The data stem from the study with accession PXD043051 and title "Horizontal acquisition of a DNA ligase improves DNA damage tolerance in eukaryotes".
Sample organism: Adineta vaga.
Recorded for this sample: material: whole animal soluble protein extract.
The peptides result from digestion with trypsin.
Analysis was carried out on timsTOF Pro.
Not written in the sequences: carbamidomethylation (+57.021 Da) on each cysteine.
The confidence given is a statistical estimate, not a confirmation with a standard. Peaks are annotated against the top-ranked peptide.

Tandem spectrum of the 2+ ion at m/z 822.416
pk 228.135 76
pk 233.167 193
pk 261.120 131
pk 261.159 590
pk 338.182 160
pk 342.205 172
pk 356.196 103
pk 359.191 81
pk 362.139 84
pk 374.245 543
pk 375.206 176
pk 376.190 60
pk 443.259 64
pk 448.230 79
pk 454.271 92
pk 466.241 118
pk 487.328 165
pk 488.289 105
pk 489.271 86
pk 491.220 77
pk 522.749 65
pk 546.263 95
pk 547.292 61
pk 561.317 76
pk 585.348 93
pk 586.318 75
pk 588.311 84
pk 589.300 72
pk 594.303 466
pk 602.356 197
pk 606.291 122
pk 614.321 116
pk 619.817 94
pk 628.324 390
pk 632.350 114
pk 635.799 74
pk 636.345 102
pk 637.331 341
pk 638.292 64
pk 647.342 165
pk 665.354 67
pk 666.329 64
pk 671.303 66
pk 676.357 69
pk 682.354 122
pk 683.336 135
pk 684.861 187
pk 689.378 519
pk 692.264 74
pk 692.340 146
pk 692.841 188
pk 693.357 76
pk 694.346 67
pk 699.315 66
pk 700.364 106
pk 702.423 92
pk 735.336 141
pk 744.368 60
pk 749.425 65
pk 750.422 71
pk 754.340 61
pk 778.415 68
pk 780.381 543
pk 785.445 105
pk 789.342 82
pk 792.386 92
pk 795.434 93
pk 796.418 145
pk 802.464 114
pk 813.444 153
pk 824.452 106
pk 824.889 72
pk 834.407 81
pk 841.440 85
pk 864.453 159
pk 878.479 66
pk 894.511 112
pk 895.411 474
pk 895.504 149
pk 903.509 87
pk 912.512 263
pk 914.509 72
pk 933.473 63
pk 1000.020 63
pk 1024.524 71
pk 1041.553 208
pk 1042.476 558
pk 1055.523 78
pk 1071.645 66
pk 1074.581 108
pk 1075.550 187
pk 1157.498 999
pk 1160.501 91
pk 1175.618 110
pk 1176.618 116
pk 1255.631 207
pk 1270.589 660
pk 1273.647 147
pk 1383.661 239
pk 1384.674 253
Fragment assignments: {"a2": 233.167, "b2": 261.159, "y2": 338.182, "internal IID": 342.205, "b3": 374.245, "internal IDF": 376.190, "y3-H2O": 448.230, "y3": 466.241, "b4": 487.328, "internal IIDF": 489.271, "y4": 594.303, "b5": 602.356, "y9++": 635.799, "y10-H2O++": 683.336, "y10++": 692.340, "y10++ isotope": 692.841, "b6": 749.425, "y5": 780.381, "b7": 864.453, "y6": 895.411, "y7": 1042.476, "y8": 1157.498, "y9": 1270.589, "y10": 1383.661, "y10 isotope": 1384.674}
Leading candidate: FLIIDFDWQQYR
Match confidence: very strong
Calculated mass: 1642.8144 Da; Intensity explained: 46%; Backbone bonds with an ion: 9 of 11; Measured neutral mass: 1642.817 Da; Order not fixed by the main ion series: F1-L2, Y11-R12
Apparently also in the isolation window: NIFIITGDSGTGITNGTIGALLCR (3+, m/z 822.10): b2 228.135, b3 375.206, b4 488.289, y4 561.317, y6 689.378, b6 702.423, y7 802.464, y8 903.509, y10 1074.581, y11 1175.618